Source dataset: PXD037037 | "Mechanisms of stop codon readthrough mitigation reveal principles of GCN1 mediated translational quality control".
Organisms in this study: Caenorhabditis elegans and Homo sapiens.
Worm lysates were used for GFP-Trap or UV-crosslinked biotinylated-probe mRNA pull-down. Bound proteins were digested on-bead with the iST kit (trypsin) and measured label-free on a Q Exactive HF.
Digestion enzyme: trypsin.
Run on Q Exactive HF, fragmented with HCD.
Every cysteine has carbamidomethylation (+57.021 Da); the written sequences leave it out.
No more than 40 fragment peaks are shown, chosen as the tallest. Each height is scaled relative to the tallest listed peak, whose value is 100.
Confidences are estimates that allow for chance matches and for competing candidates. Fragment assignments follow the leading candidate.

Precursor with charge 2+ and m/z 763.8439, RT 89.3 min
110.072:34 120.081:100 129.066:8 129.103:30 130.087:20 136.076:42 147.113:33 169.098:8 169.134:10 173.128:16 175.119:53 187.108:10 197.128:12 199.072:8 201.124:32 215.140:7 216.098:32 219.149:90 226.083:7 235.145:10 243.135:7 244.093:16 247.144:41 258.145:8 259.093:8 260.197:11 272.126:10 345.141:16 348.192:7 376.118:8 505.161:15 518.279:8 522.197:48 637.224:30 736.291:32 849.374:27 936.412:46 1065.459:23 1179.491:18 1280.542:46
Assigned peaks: no ion series assigned
Candidate: not identified